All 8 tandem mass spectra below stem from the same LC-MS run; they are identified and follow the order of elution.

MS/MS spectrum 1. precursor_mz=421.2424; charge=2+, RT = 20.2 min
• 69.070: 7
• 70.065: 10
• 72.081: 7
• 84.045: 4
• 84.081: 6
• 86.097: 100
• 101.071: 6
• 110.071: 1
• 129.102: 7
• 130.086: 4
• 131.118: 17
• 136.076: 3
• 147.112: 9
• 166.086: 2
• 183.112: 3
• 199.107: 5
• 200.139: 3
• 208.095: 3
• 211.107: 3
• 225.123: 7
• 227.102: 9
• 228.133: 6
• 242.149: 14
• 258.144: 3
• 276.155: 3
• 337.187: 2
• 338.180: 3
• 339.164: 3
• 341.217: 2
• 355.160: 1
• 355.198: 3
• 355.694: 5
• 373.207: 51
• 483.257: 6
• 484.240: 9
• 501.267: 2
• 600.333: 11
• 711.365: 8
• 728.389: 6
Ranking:
1. IQVQPEK: 99%
Elemental formula: C37H64N10O12
Theoretical neutral mass: 840.4705 Da
Bonds covered: 6 of 6
Order not fixed by the main ion series: none
Marked peaks:
• 69.070: 7 (unknown)
• 70.065: 10 (imm. P)
• 72.081: 7 (imm. V)
• 84.045: 4 (imm. E-H2O)
• 84.081: 6 (imm. K-NH3)
• 86.097: 100 (imm. L/I)
• 101.071: 6 (imm. Q)
• 110.071: 1 (unknown)
• 129.102: 7 (y1-H2O)
• 130.086: 4 (y1-NH3)
• 131.118: 17 (unknown)
• 136.076: 3 (unknown)
• 147.112: 9 (y1)
• 166.086: 2 (unknown)
• 183.112: 3 (unknown)
• 199.107: 5 (int(PE-CO))
• 200.139: 3 (int(QV-CO))
• 208.095: 3 (unknown)
• 211.107: 3 (unknown)
• 225.123: 7 (b2-NH3)
• 227.102: 9 (int(PE))
• 228.133: 6 (int(QV))
• 242.149: 14 (b2)
• 258.144: 3 (y2-H2O)
• 276.155: 3 (y2)
• 337.187: 2 (unknown)
• 338.180: 3 (unknown)
• 339.164: 3 (unknown)
• 341.217: 2 (b3)
• 355.160: 1 (int(QPE))
• 355.198: 3 (y3-H2O)
• 355.694: 5 (y6-H2O^2)
• 373.207: 51 (y3)
• 483.257: 6 (y4-H2O)
• 484.240: 9 (y4-NH3)
• 501.267: 2 (y4)
• 600.333: 11 (y5)
• 711.365: 8 (y6-NH3)
• 728.389: 6 (y6)

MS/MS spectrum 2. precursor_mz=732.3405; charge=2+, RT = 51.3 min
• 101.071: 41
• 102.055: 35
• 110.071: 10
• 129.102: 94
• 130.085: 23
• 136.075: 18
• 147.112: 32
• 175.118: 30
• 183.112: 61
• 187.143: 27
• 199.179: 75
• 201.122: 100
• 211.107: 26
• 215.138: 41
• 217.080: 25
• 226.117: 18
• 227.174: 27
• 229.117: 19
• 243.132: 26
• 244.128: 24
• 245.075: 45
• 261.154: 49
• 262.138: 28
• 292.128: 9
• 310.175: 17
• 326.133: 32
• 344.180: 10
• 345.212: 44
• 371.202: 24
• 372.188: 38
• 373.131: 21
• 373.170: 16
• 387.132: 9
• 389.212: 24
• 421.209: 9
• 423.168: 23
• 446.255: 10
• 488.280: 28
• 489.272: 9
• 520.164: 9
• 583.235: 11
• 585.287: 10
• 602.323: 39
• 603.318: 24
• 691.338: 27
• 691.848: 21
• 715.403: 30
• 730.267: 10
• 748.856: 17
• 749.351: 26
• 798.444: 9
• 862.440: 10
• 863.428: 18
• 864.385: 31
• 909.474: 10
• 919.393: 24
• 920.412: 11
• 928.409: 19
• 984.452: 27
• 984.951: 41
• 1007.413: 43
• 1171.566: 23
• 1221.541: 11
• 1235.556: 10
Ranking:
1. LETIDEDSDTPTK: 90%
Elemental formula: C60H98N14O28
Theoretical neutral mass: 1462.6675 Da
Bonds covered: 6 of 12
Taxon: Mytilus edulis
Order not fixed by the main ion series: L1-E2, D5-D9, P11-T12
Marked peaks:
• 101.071: 41 (unknown)
• 102.055: 35 (imm. E)
• 110.071: 10 (unknown)
• 129.102: 94 (y1-H2O)
• 130.085: 23 (y1-NH3)
• 136.075: 18 (unknown)
• 147.112: 32 (y1)
• 175.118: 30 (unknown)
• 183.112: 61 (unknown)
• 187.143: 27 (unknown)
• 199.179: 75 (unknown)
• 201.122: 100 (unknown)
• 211.107: 26 (unknown)
• 215.138: 41 (a2)
• 217.080: 25 (unknown)
• 226.117: 18 (unknown)
• 227.174: 27 (unknown)
• 229.117: 19 (unknown)
• 243.132: 26 (b2)
• 244.128: 24 (unknown)
• 245.075: 45 (unknown)
• 261.154: 49 (unknown)
• 262.138: 28 (unknown)
• 292.128: 9 (unknown)
• 310.175: 17 (unknown)
• 326.133: 32 (unknown)
• 344.180: 10 (b3)
• 345.212: 44 (y3)
• 371.202: 24 (unknown)
• 372.188: 38 (unknown)
• 373.131: 21 (unknown)
• 373.170: 16 (y7-H2O^2)
• 387.132: 9 (unknown)
• 389.212: 24 (unknown)
• 421.209: 9 (unknown)
• 423.168: 23 (unknown)
• 446.255: 10 (y4)
• 488.280: 28 (unknown)
• 489.272: 9 (unknown)
• 520.164: 9 (unknown)
• 583.235: 11 (unknown)
• 585.287: 10 (unknown)
• 602.323: 39 (unknown)
• 603.318: 24 (unknown)
• 691.338: 27 (unknown)
• 691.848: 21 (unknown)
• 715.403: 30 (unknown)
• 730.267: 10 (unknown)
• 748.856: 17 (unknown)
• 749.351: 26 (unknown)
• 798.444: 9 (unknown)
• 862.440: 10 (unknown)
• 863.428: 18 (unknown)
• 864.385: 31 (unknown)
• 909.474: 10 (unknown)
• 919.393: 24 (unknown)
• 920.412: 11 (unknown)
• 928.409: 19 (unknown)
• 984.452: 27 (unknown)
• 984.951: 41 (unknown)
• 1007.413: 43 (y9)
• 1171.566: 23 (unknown)
• 1221.541: 11 (y11)
• 1235.556: 10 (unknown)
Probable co-eluting peptide: EVDEQM(+15.99)LNVQNK, charge 2, m/z 731.85; its peaks: b2 229.117, y2 261.154, y3 389.212, y4 488.280, y5 602.323, y6 715.403, y7 862.440

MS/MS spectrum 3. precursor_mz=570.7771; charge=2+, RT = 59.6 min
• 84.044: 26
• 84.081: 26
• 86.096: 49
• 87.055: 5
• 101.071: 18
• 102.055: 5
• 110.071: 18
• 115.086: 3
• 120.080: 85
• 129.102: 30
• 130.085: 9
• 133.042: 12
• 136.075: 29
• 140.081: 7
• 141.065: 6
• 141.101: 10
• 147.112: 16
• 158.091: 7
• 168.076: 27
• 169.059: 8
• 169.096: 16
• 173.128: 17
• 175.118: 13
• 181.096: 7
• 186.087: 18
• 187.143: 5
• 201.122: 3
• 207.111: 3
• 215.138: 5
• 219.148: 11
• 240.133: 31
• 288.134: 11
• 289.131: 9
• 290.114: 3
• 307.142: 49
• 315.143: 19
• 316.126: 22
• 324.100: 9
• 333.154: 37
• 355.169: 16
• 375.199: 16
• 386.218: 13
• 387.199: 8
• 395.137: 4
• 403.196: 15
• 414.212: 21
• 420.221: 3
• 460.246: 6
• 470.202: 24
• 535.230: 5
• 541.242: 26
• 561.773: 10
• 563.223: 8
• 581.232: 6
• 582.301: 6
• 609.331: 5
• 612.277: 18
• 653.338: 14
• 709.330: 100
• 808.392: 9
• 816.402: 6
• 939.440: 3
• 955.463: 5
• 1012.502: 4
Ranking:
1. QGFVPAAYC(+57.02)K: 99%
Elemental formula: C52H77N13O14S
Theoretical neutral mass: 1139.5434 Da
Bonds covered: 8 of 9
Taxon: Mytilus edulis
Order not fixed by the main ion series: Q1-G2
Marked peaks:
• 84.044: 26 (imm. Q-NH3)
• 84.081: 26 (imm. K-NH3)
• 86.096: 49 (unknown)
• 87.055: 5 (unknown)
• 101.071: 18 (a1)
• 102.055: 5 (unknown)
• 110.071: 18 (unknown)
• 115.086: 3 (unknown)
• 120.080: 85 (imm. F)
• 129.102: 30 (y1-H2O)
• 130.085: 9 (y1-NH3)
• 133.042: 12 (imm. C(cam))
• 136.075: 29 (imm. Y)
• 140.081: 7 (unknown)
• 141.065: 6 (unknown)
• 141.101: 10 (int(PA-CO))
• 147.112: 16 (y1)
• 158.091: 7 (a2)
• 168.076: 27 (b2-H2O)
• 169.059: 8 (b2-NH3)
• 169.096: 16 (int(PA))
• 173.128: 17 (unknown)
• 175.118: 13 (unknown)
• 181.096: 7 (unknown)
• 186.087: 18 (b2)
• 187.143: 5 (unknown)
• 201.122: 3 (unknown)
• 207.111: 3 (unknown)
• 215.138: 5 (unknown)
• 219.148: 11 (unknown)
• 240.133: 31 (int(PAA))
• 288.134: 11 (unknown)
• 289.131: 9 (y2-H2O)
• 290.114: 3 (y2-NH3)
• 307.142: 49 (y2)
• 315.143: 19 (b3-H2O)
• 316.126: 22 (b3-NH3)
• 324.100: 9 (int(YC(+57.02)))
• 333.154: 37 (b3)
• 355.169: 16 (y6^2)
• 375.199: 16 (unknown)
• 386.218: 13 (unknown)
• 387.199: 8 (unknown)
• 395.137: 4 (int(AYC(+57.02)))
• 403.196: 15 (int(PAAY))
• 414.212: 21 (b4-H2O)
• 420.221: 3 (unknown)
• 460.246: 6 (unknown)
• 470.202: 24 (y3)
• 535.230: 5 (unknown)
• 541.242: 26 (y4)
• 561.773: 10 (prec-H2O^2)
• 563.223: 8 (int(PAAYC(+57.02)))
• 581.232: 6 (unknown)
• 582.301: 6 (b6-H2O)
• 609.331: 5 (unknown)
• 612.277: 18 (y5)
• 653.338: 14 (b7-H2O)
• 709.330: 100 (y6)
• 808.392: 9 (y7)
• 816.402: 6 (b8-H2O)
• 939.440: 3 (unknown)
• 955.463: 5 (y8)
• 1012.502: 4 (unknown)

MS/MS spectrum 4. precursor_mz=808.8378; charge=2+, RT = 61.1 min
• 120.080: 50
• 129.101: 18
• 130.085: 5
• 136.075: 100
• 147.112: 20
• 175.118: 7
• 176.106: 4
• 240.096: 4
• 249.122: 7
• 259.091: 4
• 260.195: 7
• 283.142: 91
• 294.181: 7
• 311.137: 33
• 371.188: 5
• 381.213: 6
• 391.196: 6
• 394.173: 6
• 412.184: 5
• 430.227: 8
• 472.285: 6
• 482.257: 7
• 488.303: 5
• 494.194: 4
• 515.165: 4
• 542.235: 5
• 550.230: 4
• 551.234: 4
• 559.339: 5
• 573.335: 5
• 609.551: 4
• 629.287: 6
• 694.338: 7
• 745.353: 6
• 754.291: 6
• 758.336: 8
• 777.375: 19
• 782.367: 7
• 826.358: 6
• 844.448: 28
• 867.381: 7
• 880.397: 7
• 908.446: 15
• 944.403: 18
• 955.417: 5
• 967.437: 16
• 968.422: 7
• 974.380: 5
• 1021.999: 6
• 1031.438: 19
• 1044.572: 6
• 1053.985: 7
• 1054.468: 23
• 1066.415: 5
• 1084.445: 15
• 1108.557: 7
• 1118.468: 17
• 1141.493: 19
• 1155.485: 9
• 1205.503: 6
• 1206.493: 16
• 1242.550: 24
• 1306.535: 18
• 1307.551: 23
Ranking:
1. YFTSSSGEEM(+15.99)TSFK: 99%
Elemental formula: C70H101N15O27S
Theoretical neutral mass: 1615.6712 Da
Bonds covered: 11 of 13
Taxon: Mytilus edulis
Order not fixed by the main ion series: Y1-F2, G7-E8
Marked peaks:
• 120.080: 50 (imm. F)
• 129.101: 18 (y1-H2O)
• 130.085: 5 (y1-NH3)
• 136.075: 100 (imm. Y)
• 147.112: 20 (y1)
• 175.118: 7 (unknown)
• 176.106: 4 (unknown)
• 240.096: 4 (unknown)
• 249.122: 7 (int(FT))
• 259.091: 4 (int(EE))
• 260.195: 7 (unknown)
• 283.142: 91 (a2)
• 294.181: 7 (y2)
• 311.137: 33 (b2)
• 371.188: 5 (unknown)
• 381.213: 6 (y3)
• 391.196: 6 (unknown)
• 394.173: 6 (b3-H2O)
• 412.184: 5 (b3)
• 430.227: 8 (unknown)
• 472.285: 6 (unknown)
• 482.257: 7 (y4)
• 488.303: 5 (unknown)
• 494.194: 4 (unknown)
• 515.165: 4 (unknown)
• 542.235: 5 (unknown)
• 550.230: 4 (unknown)
• 551.234: 4 (y10-NH3^2)
• 559.339: 5 (unknown)
• 573.335: 5 (unknown)
• 609.551: 4 (unknown)
• 629.287: 6 (y5)
• 694.338: 7 (y6-CH4SO)
• 745.353: 6 (unknown)
• 754.291: 6 (unknown)
• 758.336: 8 (y6)
• 777.375: 19 (unknown)
• 782.367: 7 (unknown)
• 826.358: 6 (unknown)
• 844.448: 28 (unknown)
• 867.381: 7 (unknown)
• 880.397: 7 (y8-CH4SO)
• 908.446: 15 (unknown)
• 944.403: 18 (y8)
• 955.417: 5 (unknown)
• 967.437: 16 (y9-CH4SO)
• 968.422: 7 (unknown)
• 974.380: 5 (unknown)
• 1021.999: 6 (unknown)
• 1031.438: 19 (y9)
• 1044.572: 6 (unknown)
• 1053.985: 7 (unknown)
• 1054.468: 23 (y10-CH4SO)
• 1066.415: 5 (unknown)
• 1084.445: 15 (unknown)
• 1108.557: 7 (unknown)
• 1118.468: 17 (y10)
• 1141.493: 19 (y11-CH4SO)
• 1155.485: 9 (unknown)
• 1205.503: 6 (y11)
• 1206.493: 16 (unknown)
• 1242.550: 24 (y12-CH4SO)
• 1306.535: 18 (y12)
• 1307.551: 23 (unknown)

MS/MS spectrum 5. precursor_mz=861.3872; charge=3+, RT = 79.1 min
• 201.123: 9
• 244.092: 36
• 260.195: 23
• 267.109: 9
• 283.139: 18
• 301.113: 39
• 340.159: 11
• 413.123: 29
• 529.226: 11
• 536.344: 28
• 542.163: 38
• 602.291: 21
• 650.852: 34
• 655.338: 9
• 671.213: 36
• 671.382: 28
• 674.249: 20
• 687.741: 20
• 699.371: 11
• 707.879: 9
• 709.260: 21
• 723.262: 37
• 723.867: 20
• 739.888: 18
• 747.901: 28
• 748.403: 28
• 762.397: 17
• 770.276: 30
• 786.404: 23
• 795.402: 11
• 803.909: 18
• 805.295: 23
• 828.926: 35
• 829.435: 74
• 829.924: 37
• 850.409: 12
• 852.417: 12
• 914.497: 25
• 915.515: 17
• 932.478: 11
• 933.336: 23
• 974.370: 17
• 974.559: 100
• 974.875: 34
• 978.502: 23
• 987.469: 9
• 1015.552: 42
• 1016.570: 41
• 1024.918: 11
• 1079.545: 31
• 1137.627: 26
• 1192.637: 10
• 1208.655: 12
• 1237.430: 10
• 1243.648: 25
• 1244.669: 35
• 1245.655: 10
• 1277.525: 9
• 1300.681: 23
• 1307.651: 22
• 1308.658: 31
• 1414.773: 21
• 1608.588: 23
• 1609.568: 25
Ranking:
1. DC(+57.02)HEEVYC(+57.02)GSHAYPGQGVYLLK: 99%
Elemental formula: C113H164N30O36S2
Theoretical neutral mass: 2581.1366 Da
Bonds covered: 12 of 21
Taxon: Mytilus edulis
Order not fixed by the main ion series: D1-H3, C8-S10, P14-G17, Y19-L20, L21-K22
Marked peaks:
• 201.123: 9 (unknown)
• 244.092: 36 (unknown)
• 260.195: 23 (y2)
• 267.109: 9 (unknown)
• 283.139: 18 (int(PGQ))
• 301.113: 39 (unknown)
• 340.159: 11 (int(PGQG))
• 413.123: 29 (b3)
• 529.226: 11 (unknown)
• 536.344: 28 (y4)
• 542.163: 38 (b4)
• 602.291: 21 (int(PGQGVY))
• 650.852: 34 (unknown)
• 655.338: 9 (unknown)
• 671.213: 36 (b5)
• 671.382: 28 (unknown)
• 674.249: 20 (unknown)
• 687.741: 20 (b11^2)
• 699.371: 11 (unknown)
• 707.879: 9 (y13-H2O^2)
• 709.260: 21 (unknown)
• 723.262: 37 (b12^2)
• 723.867: 20 (unknown)
• 739.888: 18 (unknown)
• 747.901: 28 (unknown)
• 748.403: 28 (unknown)
• 762.397: 17 (unknown)
• 770.276: 30 (b6)
• 786.404: 23 (unknown)
• 795.402: 11 (unknown)
• 803.909: 18 (unknown)
• 805.295: 23 (unknown)
• 828.926: 35 (unknown)
• 829.435: 74 (unknown)
• 829.924: 37 (unknown)
• 850.409: 12 (unknown)
• 852.417: 12 (unknown)
• 914.497: 25 (unknown)
• 915.515: 17 (unknown)
• 932.478: 11 (unknown)
• 933.336: 23 (b7)
• 974.370: 17 (b17^2)
• 974.559: 100 (y9)
• 974.875: 34 (b17^2 isotope)
• 978.502: 23 (unknown)
• 987.469: 9 (unknown)
• 1015.552: 42 (unknown)
• 1016.570: 41 (unknown)
• 1024.918: 11 (unknown)
• 1079.545: 31 (unknown)
• 1137.627: 26 (y10)
• 1192.637: 10 (unknown)
• 1208.655: 12 (y11)
• 1237.430: 10 (b10)
• 1243.648: 25 (unknown)
• 1244.669: 35 (unknown)
• 1245.655: 10 (unknown)
• 1277.525: 9 (unknown)
• 1300.681: 23 (unknown)
• 1307.651: 22 (unknown)
• 1308.658: 31 (unknown)
• 1414.773: 21 (unknown)
• 1608.588: 23 (b13)
• 1609.568: 25 (unknown)
Probable co-eluting peptide: DQGIDITKDTM(+15.99)ALQR, charge 2, m/z 860.93; its peaks: b2 244.092, b3 301.113, b5 529.226, y7 850.409, y8 978.502, y9 1079.545, y10 1192.637, y11 1307.651

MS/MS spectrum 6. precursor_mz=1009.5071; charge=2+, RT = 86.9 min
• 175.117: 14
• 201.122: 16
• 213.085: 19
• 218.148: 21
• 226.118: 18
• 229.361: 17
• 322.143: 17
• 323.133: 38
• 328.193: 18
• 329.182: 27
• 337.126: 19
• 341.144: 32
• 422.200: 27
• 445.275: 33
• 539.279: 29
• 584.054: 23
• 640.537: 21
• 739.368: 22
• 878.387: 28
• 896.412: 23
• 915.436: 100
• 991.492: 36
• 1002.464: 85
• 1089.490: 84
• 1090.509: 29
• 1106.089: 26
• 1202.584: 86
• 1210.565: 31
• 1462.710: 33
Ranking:
1. QAGTVVLM(+15.99)LSSPEEDVQAK: 90%
Elemental formula: C85H144N22O32S
Theoretical neutral mass: 2017.0038 Da
Bonds covered: 7 of 18
Taxon: Mytilus edulis
Order not fixed by the main ion series: Q1-V6, L7-M8, P12-D15, V16-Q17, A18-K19
Marked peaks:
• 175.117: 14 (unknown)
• 201.122: 16 (y2-NH3)
• 213.085: 19 (unknown)
• 218.148: 21 (y2)
• 226.118: 18 (unknown)
• 229.361: 17 (unknown)
• 322.143: 17 (unknown)
• 323.133: 38 (unknown)
• 328.193: 18 (y3-H2O)
• 329.182: 27 (y3-NH3)
• 337.126: 19 (unknown)
• 341.144: 32 (b4-NH3)
• 422.200: 27 (unknown)
• 445.275: 33 (y4)
• 539.279: 29 (b6-NH3)
• 584.054: 23 (unknown)
• 640.537: 21 (unknown)
• 739.368: 22 (unknown)
• 878.387: 28 (unknown)
• 896.412: 23 (unknown)
• 915.436: 100 (y8)
• 991.492: 36 (unknown)
• 1002.464: 85 (y9)
• 1089.490: 84 (y10)
• 1090.509: 29 (unknown)
• 1106.089: 26 (unknown)
• 1202.584: 86 (y11)
• 1210.565: 31 (unknown)
• 1462.710: 33 (y13)

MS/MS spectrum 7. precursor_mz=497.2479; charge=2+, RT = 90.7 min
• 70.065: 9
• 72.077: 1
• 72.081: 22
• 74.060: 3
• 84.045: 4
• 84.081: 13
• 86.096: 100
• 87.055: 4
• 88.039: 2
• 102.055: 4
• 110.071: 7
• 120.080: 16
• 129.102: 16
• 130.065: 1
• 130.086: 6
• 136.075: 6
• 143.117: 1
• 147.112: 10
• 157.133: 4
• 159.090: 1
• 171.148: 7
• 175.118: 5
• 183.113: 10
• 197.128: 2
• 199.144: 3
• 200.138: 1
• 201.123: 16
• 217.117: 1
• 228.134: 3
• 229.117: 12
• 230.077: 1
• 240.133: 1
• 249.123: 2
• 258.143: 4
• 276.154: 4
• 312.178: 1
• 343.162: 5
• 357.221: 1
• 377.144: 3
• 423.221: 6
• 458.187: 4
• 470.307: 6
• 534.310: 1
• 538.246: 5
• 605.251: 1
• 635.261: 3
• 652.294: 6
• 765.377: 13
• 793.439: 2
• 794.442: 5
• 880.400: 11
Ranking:
1. LDLNDFEK: 99%
Elemental formula: C44H68N10O16
Theoretical neutral mass: 992.4815 Da
Bonds covered: 7 of 7
Order not fixed by the main ion series: none
Marked peaks:
• 70.065: 9 (unknown)
• 72.077: 1 (unknown)
• 72.081: 22 (unknown)
• 74.060: 3 (unknown)
• 84.045: 4 (imm. E-H2O)
• 84.081: 13 (imm. K-NH3)
• 86.096: 100 (imm. L/I)
• 87.055: 4 (imm. N)
• 88.039: 2 (imm. D)
• 102.055: 4 (imm. E)
• 110.071: 7 (unknown)
• 120.080: 16 (imm. F)
• 129.102: 16 (y1-H2O)
• 130.065: 1 (unknown)
• 130.086: 6 (y1-NH3)
• 136.075: 6 (unknown)
• 143.117: 1 (unknown)
• 147.112: 10 (y1)
• 157.133: 4 (unknown)
• 159.090: 1 (unknown)
• 171.148: 7 (unknown)
• 175.118: 5 (unknown)
• 183.113: 10 (unknown)
• 197.128: 2 (unknown)
• 199.144: 3 (unknown)
• 200.138: 1 (int(LN-CO))
• 201.123: 16 (a2)
• 217.117: 1 (unknown)
• 228.134: 3 (int(LN))
• 229.117: 12 (b2)
• 230.077: 1 (int(ND))
• 240.133: 1 (unknown)
• 249.123: 2 (unknown)
• 258.143: 4 (y2-H2O)
• 276.154: 4 (y2)
• 312.178: 1 (unknown)
• 343.162: 5 (int(DLN))
• 357.221: 1 (unknown)
• 377.144: 3 (int(NDF))
• 423.221: 6 (y3)
• 458.187: 4 (int(DLND))
• 470.307: 6 (unknown)
• 534.310: 1 (unknown)
• 538.246: 5 (y4)
• 605.251: 1 (unknown)
• 635.261: 3 (y5-NH3)
• 652.294: 6 (y5)
• 765.377: 13 (y6)
• 793.439: 2 (unknown)
• 794.442: 5 (unknown)
• 880.400: 11 (y7)

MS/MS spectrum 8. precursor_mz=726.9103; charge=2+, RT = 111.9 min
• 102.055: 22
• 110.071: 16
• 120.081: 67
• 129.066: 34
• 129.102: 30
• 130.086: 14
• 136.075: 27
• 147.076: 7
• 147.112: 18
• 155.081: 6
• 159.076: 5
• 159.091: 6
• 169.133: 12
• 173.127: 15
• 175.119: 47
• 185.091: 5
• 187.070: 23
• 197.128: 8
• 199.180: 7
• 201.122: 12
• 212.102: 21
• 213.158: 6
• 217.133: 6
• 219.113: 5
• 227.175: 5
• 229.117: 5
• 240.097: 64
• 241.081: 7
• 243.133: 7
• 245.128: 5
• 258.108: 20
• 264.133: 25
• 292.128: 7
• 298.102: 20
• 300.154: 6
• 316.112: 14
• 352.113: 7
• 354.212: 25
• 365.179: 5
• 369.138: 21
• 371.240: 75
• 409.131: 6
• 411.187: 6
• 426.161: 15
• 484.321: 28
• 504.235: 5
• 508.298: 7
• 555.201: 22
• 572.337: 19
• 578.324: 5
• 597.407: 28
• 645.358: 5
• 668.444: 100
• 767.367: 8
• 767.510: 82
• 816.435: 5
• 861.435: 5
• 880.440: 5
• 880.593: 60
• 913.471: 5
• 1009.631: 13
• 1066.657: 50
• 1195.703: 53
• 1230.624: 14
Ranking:
1. EQEGELVALIPVR: 99%
Elemental formula: C64H109N17O21
Theoretical neutral mass: 1451.7984 Da
Bonds covered: 10 of 12
Taxon: Mytilus edulis
Order not fixed by the main ion series: E1-Q2, P11-V12
Marked peaks:
• 102.055: 22 (a1)
• 110.071: 16 (unknown)
• 120.081: 67 (unknown)
• 129.066: 34 (unknown)
• 129.102: 30 (unknown)
• 130.086: 14 (unknown)
• 136.075: 27 (unknown)
• 147.076: 7 (unknown)
• 147.112: 18 (unknown)
• 155.081: 6 (unknown)
• 159.076: 5 (int(EG-CO))
• 159.091: 6 (unknown)
• 169.133: 12 (int(PV-CO))
• 173.127: 15 (unknown)
• 175.119: 47 (y1)
• 185.091: 5 (unknown)
• 187.070: 23 (int(EG))
• 197.128: 8 (int(PV))
• 199.180: 7 (int(LI-CO))
• 201.122: 12 (unknown)
• 212.102: 21 (unknown)
• 213.158: 6 (int(LV))
• 217.133: 6 (unknown)
• 219.113: 5 (unknown)
• 227.175: 5 (int(LI))
• 229.117: 5 (unknown)
• 240.097: 64 (b2-H2O)
• 241.081: 7 (b2-NH3)
• 243.133: 7 (int(EL))
• 245.128: 5 (unknown)
• 258.108: 20 (b2)
• 264.133: 25 (unknown)
• 292.128: 7 (unknown)
• 298.102: 20 (int(EGE-H2O))
• 300.154: 6 (int(GEL))
• 316.112: 14 (int(EGE))
• 352.113: 7 (unknown)
• 354.212: 25 (y3-NH3)
• 365.179: 5 (unknown)
• 369.138: 21 (b3-H2O)
• 371.240: 75 (y3)
• 409.131: 6 (unknown)
• 411.187: 6 (unknown)
• 426.161: 15 (b4-H2O)
• 484.321: 28 (y4)
• 504.235: 5 (unknown)
• 508.298: 7 (unknown)
• 555.201: 22 (b5-H2O)
• 572.337: 19 (unknown)
• 578.324: 5 (unknown)
• 597.407: 28 (y5)
• 645.358: 5 (unknown)
• 668.444: 100 (y6)
• 767.367: 8 (unknown)
• 767.510: 82 (y7)
• 816.435: 5 (unknown)
• 861.435: 5 (unknown)
• 880.440: 5 (unknown)
• 880.593: 60 (y8)
• 913.471: 5 (unknown)
• 1009.631: 13 (y9)
• 1066.657: 50 (y10)
• 1195.703: 53 (y11)
• 1230.624: 14 (unknown)

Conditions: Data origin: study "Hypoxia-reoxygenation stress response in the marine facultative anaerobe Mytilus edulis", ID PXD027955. Organism(s): Mytilus edulis. Recorded for this sample: material: digestive gland mitochondria; extract: phosphoprotein enrichment; treatment: normoxic control. Protein digestion was performed with trypsin. The instrument used was Q Exactive.